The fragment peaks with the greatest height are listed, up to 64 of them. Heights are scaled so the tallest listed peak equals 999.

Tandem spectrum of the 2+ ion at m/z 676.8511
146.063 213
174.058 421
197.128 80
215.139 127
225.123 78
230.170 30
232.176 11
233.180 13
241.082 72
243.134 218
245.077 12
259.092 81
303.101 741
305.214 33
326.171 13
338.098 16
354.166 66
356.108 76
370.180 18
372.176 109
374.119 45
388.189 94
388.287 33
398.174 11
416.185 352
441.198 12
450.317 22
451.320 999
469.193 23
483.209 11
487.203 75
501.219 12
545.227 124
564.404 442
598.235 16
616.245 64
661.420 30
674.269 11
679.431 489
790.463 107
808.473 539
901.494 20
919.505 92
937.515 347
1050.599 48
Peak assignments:
451.320  y1 +K(tmtpro)
564.404  y2 +L
679.431  y3 +D
808.473  y4 +E
937.515  y5 +E
1050.599  y6 +L
174.058  b1 +(ac)-M
303.101  b2 +E
416.185  b3 +L
545.227  b4 +E
674.269  b5 +E
661.420  y3-H2O
790.463  y4-H2O
919.505  y5-H2O
398.174  b3-H2O
146.063  a1
388.189  a3
215.139  internal EL-CO
225.123  internal EL-H2O
241.082  internal EE-H2O
243.134  internal EL
245.077  internal ED
259.092  internal EE
354.166  internal ELE-H2O
356.108  internal EED-H2O
372.176  internal ELE
374.119  internal EED
487.203  internal LEED
501.219  internal ELEE
305.214  whole tag
Peptide: (ac)-MELEEDLK(tmtpro) (0.99)
Modified residues: acetylation on the N-terminus and a TMTpro tag on K8
Elemental formula: C52[13C]7H98N10[15N]2O21S
Precursor mass error: +0.8 ppm
Cleavages seen: 7 of 7
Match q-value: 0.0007
Protein match: ATP-dependent translocase ABCB1 (Abcb1a, P21447)
Protein positions: 1-8
Taxon: Mus musculus
Measured neutral mass: 1351.688 Da
Order taken from the database: none

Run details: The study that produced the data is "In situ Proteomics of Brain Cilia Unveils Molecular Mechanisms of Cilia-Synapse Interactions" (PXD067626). Source organism: Mus musculus. Experimental condition: extract: streptavidin-enriched biotinylated proteins; fraction: fraction 1. Protein digestion was performed with trypsin. Which fragmentation method? HCD.